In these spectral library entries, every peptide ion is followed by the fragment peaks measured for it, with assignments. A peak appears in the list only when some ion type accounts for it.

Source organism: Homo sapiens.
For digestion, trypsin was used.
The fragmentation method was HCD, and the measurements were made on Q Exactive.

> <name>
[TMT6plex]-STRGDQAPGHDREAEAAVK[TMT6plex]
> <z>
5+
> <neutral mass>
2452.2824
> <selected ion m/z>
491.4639
230.1701 / 19 [whole tag]
287.6785 / 3 [b3++]
373.7032 / 40 [b5++]
376.2756 / 100 [y1]
437.7319 / 15 [b6++]
473.2504 / 13 [b7++]
475.3442 / 47 [y2]
486.2308 / 4 [int REAE]
503.2573 / 4 [b12+++]
546.2715 / 6 [b13+++]
546.3815 / 8 [y3]
550.2885 / 8 [b9++]
569.9501 / 9 [b14+++]
570.2847 / 11 [b14+++ M+1]
612.9642 / 66 [b15+++]
636.6430 / 23 [b16+++]
660.3220 / 9 [b17+++]
676.3320 / 10 [b11++]
729.3721 / 4 [b5-NH3]
746.3986 / 3 [b5]
857.4327 / 3 [b6-NH3]
910.4303 / 2 [b15-NH3++]
918.9421 / 6 [b15++]
954.4611 / 3 [b16++]
Probability correct: 99%